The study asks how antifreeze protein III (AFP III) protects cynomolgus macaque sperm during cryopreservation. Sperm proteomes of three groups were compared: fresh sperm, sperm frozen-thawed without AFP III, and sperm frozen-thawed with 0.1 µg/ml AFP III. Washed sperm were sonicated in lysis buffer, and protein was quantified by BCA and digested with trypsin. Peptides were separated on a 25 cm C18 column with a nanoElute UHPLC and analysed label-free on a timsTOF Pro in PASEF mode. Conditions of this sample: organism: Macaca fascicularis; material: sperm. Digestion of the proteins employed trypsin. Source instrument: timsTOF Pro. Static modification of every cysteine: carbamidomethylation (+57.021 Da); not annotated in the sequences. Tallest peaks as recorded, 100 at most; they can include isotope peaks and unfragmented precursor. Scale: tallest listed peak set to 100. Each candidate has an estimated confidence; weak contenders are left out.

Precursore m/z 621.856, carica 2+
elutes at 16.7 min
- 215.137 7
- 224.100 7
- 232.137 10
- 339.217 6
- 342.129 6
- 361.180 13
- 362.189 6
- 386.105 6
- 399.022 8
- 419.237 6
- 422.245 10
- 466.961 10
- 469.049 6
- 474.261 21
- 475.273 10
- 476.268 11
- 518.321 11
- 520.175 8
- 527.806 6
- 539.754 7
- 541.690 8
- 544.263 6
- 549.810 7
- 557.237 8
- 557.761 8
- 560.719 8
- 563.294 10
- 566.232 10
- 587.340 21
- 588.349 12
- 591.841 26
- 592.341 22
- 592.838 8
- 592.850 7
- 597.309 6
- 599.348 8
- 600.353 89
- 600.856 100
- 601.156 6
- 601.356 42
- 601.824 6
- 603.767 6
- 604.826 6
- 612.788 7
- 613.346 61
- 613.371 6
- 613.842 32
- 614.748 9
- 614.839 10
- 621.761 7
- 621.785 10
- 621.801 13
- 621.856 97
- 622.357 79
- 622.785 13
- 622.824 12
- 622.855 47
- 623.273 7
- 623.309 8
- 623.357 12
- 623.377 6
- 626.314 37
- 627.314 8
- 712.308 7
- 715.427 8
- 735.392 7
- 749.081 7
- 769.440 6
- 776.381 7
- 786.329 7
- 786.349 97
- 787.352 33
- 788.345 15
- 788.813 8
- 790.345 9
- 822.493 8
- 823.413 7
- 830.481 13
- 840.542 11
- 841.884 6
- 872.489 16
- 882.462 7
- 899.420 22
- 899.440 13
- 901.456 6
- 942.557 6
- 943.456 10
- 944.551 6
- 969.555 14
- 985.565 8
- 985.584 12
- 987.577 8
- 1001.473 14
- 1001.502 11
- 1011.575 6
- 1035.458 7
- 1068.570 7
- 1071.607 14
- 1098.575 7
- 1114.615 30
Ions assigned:
232.137,y2
361.180,y3
474.261,y4
587.340,y5
613.346,p-NH3++
613.842,p-NH3++ M+1
621.856,p++
622.357,p++ M+1
622.855,p++ M+2
623.357,p++ M+3
769.440,b6
872.489,y7
985.584,y8
1011.575,b8
1114.615,y9
ID: KELNK[Carbamyl]ILEGR (probable, 90%)
Modifications: carbamylation on K5; Chemical formula: C53H95N17O17; Theoretical neutral mass: 1241.7092 Da; Cleavages seen: 7 of 9; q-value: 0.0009; Precursor neutral mass: 1241.697 Da